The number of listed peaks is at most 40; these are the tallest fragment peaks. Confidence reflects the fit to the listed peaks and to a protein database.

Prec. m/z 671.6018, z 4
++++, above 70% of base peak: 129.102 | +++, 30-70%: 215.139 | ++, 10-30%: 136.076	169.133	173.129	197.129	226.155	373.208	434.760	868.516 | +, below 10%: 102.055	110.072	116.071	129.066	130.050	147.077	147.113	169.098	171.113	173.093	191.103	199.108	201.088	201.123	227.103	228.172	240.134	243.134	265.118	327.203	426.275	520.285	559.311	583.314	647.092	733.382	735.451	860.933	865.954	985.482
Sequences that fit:
* VKEEPAEAVGDWRKNIEDKADRK (confidence 90%)
Modifications: none; Calculated monoisotopic mass: 2682.3725 Da; Precursor error: +2.1 ppm; Share of listed intensity explained: 30%; Bonds covered: 6 of 22; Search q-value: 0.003; Source protein: Troponin I (B9VJM2); Position in protein: 143-165
What each peak is: 102.055 is E immonium; 129.102 is y1-H2O; 147.113 is y1; 228.172 is b2; 520.285 is y12 3+; 583.314 is b5; 733.382 is y19 3+; 865.954 is y14 2+

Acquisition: The sample under study is from Siniperca chuatsi. Recorded for this sample: material: fermented fish (Chouguiyu); treatment: spontaneous fermentation; time: 8 days fermentation; extract: peptide extract (0.01 M HCl, ethanol deproteinised). Take into account that no protease digestion was applied to these peptides. Acquired on Q Exactive HF with HCD.